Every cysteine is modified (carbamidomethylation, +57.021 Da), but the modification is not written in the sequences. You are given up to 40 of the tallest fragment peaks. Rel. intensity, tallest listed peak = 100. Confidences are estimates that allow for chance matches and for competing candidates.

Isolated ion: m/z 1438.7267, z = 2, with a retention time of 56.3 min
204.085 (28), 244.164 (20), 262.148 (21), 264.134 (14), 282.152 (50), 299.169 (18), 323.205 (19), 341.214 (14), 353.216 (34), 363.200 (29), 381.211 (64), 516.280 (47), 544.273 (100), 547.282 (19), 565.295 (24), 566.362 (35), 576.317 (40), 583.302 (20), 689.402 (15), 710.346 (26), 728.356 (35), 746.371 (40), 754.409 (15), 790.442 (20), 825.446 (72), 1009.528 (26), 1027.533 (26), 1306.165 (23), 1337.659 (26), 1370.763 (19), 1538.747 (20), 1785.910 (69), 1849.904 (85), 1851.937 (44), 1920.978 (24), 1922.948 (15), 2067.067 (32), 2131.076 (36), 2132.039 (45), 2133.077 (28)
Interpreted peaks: 544.27 = int(PPSVY), 1849.90 = y18, 1785.91 = y18-CH4SO, 381.21 = int(PPSV), 746.37 = b7, 576.32 = y5, 2131.08 = y21, 728.36 = b7-H2O, 2067.07 = y21-CH4SO, 1009.53 = b10-H2O, 1027.53 = b10, 1337.66 = y26^2+, 1920.98 = y19, 565.30 = b6-H2O, 583.30 = b6, 1538.75 = b16, 790.44 = y7, 689.40 = y6
Match: TTPPSVYPLAPGSAAQTNSM(ox)VTLGCLVK (30%) or TTPPSVYPLAP(ox)GSAAQTNSMVTLGCLVK (5%)
Too few site-determining ions to place the modification firmly.
Neutral mass: 2875.439 Da

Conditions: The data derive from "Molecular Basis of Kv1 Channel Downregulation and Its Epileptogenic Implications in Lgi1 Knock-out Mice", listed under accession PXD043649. Sample organism: Mus musculus. Conditions of this sample: extract: anti-Kv1.2 immunoprecipitate (CHAPS-solubilised). Proteins were digested with trypsin. Spectra from Q Exactive.